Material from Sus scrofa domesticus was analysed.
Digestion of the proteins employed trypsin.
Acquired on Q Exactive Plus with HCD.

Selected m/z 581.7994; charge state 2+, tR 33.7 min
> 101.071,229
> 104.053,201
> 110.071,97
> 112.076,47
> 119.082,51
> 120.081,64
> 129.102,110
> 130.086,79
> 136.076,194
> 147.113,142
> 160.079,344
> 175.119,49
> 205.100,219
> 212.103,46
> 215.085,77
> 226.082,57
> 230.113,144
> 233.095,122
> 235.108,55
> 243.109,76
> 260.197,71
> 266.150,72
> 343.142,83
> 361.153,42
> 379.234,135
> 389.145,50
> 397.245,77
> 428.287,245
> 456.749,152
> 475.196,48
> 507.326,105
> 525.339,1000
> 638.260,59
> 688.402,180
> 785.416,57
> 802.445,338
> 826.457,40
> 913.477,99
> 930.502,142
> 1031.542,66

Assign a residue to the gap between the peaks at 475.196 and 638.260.
The step is 163.064; tyrosine (Y) has residue mass 163.063 and matches it.

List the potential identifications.
1) MTQNYPPAIK (almost certain)

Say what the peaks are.
y1 = 147.113 | y2 = 260.197 | y4 = 428.287 | y5 = 525.339 | y6 = 688.402 | y7 = 802.445 | y8 = 930.502 | y9 = 1031.542 | b2 = 233.095 | b3 = 361.153 | b4 = 475.196 | b5 = 638.260 | y1-18 = 129.102 | y1-17 = 130.086 | y7-17 = 785.416 | y8-17 = 913.477 | b2-18 = 215.085 | b3-18 = 343.142 | a2 = 205.100 | TQ-18 internal = 212.103 | TQ internal = 230.113 | QN internal = 243.109 | PPA internal = 266.150 | PPAI internal = 379.234 | imm. Q = 101.071 | imm. M = 104.053 | imm. Y = 136.076

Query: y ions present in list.
y1, y2, y4, y5, y6, y7, y8 and y9.